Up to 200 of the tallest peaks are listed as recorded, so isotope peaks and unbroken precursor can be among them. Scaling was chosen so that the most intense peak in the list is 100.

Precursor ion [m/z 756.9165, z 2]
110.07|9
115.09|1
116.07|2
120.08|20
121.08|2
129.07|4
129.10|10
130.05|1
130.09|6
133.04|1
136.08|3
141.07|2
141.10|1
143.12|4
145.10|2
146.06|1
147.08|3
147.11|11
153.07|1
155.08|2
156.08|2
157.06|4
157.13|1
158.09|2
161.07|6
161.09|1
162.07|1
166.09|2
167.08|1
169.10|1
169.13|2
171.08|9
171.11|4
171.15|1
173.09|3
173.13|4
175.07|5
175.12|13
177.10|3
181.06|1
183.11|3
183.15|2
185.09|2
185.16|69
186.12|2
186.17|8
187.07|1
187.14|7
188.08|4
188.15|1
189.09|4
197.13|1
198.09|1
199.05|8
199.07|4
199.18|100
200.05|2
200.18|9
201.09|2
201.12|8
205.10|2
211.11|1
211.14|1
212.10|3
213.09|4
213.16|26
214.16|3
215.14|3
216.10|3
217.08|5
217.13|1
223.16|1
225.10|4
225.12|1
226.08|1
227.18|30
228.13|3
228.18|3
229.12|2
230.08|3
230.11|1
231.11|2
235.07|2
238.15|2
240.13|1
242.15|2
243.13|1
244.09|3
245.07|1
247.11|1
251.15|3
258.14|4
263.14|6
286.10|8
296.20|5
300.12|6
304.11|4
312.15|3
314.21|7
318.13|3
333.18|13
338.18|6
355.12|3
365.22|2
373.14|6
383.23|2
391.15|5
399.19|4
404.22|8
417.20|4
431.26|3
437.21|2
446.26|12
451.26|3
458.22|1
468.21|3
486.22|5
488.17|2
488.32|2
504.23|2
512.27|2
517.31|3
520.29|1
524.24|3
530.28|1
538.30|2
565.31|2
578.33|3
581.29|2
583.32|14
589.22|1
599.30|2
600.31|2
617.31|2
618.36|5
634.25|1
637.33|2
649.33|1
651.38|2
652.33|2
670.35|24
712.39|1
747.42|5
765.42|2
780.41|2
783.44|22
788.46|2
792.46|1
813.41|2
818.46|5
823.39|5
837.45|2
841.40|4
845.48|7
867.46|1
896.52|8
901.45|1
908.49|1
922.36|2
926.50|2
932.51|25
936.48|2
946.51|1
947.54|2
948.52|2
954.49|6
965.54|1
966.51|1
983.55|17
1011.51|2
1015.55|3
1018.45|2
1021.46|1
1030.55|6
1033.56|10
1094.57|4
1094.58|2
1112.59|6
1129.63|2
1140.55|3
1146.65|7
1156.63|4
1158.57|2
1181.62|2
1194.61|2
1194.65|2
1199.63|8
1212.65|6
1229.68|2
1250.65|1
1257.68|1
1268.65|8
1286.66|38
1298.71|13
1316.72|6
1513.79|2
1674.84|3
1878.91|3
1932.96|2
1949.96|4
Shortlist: {"LISSESILSHLGEK": 0.99}
Modifications: none
Formula: C66H113N17O23
Calculated monoisotopic mass: 1511.8195 Da
Precursor error: -0.7 ppm
Bond coverage: 11 of 13
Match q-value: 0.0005
Ions assigned: [(110.07, "immonium H"), (129.10, "y1-H2O"), (130.09, "y1-NH3"), (143.12, "internal LG-CO"), (147.08, "internal SS-CO"), (147.11, "y1"), (157.06, "internal SS-H2O"), (171.11, "internal LG"), (173.13, "internal IS-CO"), (175.07, "internal SS"), (183.11, "internal IS-H2O"), (187.07, "internal GE"), (189.09, "internal SE-CO"), (199.07, "internal SE-H2O"), (199.18, "a2"), (200.18, "a2 iso1"), (201.12, "internal IS"), (217.08, "internal SE"), (223.16, "internal HL-CO"), (225.10, "internal SH"), (227.18, "b2"), (228.18, "b2 iso1"), (251.15, "internal HL"), (258.14, "y2-H2O"), (286.10, "internal SSE-H2O"), (296.20, "b3-H2O"), (304.11, "internal SSE"), (314.21, "b3"), (333.18, "y3"), (338.18, "internal LSH"), (383.23, "b4-H2O"), (417.20, "internal ISSE"), (437.21, "internal HLGE"), (446.26, "y4"), (451.26, "internal ILSH"), (512.27, "b5-H2O"), (530.28, "b5"), (565.31, "y5-H2O"), (583.32, "y5"), (600.31, "y11^2"), (617.31, "b6"), (670.35, "y6"), (712.39, "b7-H2O"), (765.42, "y7-H2O"), (783.44, "y7"), (896.52, "y8"), (965.54, "y9-H2O"), (983.55, "y9"), (1094.58, "y10-H2O"), (1112.59, "y10"), (1181.62, "y11-H2O"), (1199.63, "y11"), (1268.65, "y12-H2O"), (1286.66, "y12")]

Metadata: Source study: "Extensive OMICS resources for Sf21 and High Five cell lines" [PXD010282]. The study covers Spodoptera frugiperda and Trichoplusia ni. Recorded for this sample: strain: Sf21; material: cells; extract: tryptic peptides, high pH reversed-phase prefractionated; method: MaxQuant Andromeda peak list, HCD FTMS. Proteolysis: trypsin. These are deconvoluted peaks, so an ion of higher charge, the precursor included, can appear at its 1+ m/z.